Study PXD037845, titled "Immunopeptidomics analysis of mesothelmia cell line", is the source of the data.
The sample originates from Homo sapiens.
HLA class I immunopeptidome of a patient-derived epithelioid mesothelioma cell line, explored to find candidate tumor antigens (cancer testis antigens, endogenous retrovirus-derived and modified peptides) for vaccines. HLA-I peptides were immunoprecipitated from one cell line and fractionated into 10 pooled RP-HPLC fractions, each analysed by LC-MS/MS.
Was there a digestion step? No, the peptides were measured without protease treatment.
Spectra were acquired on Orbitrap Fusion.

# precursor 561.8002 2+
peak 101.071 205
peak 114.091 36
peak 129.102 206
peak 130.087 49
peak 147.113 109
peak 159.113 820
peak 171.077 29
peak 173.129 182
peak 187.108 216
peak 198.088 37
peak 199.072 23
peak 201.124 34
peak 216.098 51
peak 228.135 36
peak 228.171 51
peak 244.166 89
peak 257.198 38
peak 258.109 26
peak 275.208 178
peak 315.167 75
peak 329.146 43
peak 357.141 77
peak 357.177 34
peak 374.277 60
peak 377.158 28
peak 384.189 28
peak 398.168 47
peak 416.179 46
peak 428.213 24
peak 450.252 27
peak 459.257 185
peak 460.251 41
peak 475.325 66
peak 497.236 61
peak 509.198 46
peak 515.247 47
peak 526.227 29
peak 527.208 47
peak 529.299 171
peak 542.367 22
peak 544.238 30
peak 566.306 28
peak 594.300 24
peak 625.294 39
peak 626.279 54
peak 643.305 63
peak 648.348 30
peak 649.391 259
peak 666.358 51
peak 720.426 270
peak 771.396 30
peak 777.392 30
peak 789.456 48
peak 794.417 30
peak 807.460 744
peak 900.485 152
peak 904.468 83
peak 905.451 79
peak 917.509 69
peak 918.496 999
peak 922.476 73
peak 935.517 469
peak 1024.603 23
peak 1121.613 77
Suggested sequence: TVQQHPSTPK 0.90
Molecular formula: C48H79N15O16; Share of listed intensity explained: 20%; Backbone bonds with an ion: 6 of 9; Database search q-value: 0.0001; Protein's organism: Homo sapiens; Neutral mass: 1121.586 Da; Residues whose order the peaks leave open: T1-V2, P6-T8
Matched peaks: 147.11: y1+; 244.17: y2+; 529.30: y5+; 666.36: y6+; 794.42: y7+; 922.48: y8+; 201.12: b2+; 594.30: b5+; 129.10: y1-H2O+; 130.09: y1-NH3+; 648.35: y6-H2O+; 777.39: y7-NH3+; 904.47: y8-H2O+; 905.45: y8-NH3+; 173.13: a2+; 566.31: a5+; 101.07: imm(Q)
Apparently also in the isolation window: SVQSASSTVKK, 2+, precursor 561.31. Ions: 187.11: b2+; 275.21: y2+; 315.17: b3+; 374.28: y3+; 475.33: y4+; 649.39: y6+; 720.43: y7+; 807.46: y8+; 935.52: y9+